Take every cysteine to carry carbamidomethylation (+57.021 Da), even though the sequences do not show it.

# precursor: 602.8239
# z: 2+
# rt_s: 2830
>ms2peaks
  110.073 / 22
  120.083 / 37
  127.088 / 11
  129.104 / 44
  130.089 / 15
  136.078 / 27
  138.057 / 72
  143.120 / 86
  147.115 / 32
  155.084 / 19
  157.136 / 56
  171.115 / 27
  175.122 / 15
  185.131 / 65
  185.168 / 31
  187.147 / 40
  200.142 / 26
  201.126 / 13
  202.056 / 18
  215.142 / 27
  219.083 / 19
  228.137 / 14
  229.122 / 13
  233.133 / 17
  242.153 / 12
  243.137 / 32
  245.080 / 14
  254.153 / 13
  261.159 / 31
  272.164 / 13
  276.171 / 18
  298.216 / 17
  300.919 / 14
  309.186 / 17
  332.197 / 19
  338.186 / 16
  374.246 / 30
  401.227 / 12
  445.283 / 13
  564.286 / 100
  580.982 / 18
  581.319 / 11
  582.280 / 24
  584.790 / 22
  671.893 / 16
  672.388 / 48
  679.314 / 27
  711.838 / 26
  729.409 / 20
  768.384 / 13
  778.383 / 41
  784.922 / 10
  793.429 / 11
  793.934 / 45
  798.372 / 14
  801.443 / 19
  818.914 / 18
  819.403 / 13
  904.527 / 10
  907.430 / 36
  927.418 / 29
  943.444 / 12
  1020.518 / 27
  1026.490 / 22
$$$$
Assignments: 175.122 [y1 +R], 338.186 [y2 +Y], 564.286 [y4 +PE], 679.314 [y5 +D], 778.383 [y6 +V], 907.430 [y7 +Q[Deamidated]], 1020.518 [y8 +L], 185.131 [b2 +AL], 298.216 [b3 +L], 157.136 [a2], 136.078 [imm(Y)]
Ranking: {"ALLQ[Deamidated]VDPEYR": "99%"}
PTMs: deamidation on Q4 | Molecular formula: C54H85N13O18 | Monoisotopic mass: 1203.6136 Da | Intensity explained: 26% | Bond coverage: 7 of 9 | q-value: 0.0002 | Protein match: Small ribosomal subunit protein uS9 (rpsI, A0A1D2KUU8) | Location: 86-95 | Observed mass: 1203.633 Da

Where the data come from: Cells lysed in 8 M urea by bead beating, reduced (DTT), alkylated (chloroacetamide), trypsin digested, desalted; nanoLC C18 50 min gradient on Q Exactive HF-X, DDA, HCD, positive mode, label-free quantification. Sample conditions: material: bacterial cells; medium: meat simulation medium; time: exponential growth phase. Enzyme used for proteolysis: trypsin. Data were collected with HCD fragmentation on Q Exactive HF-X.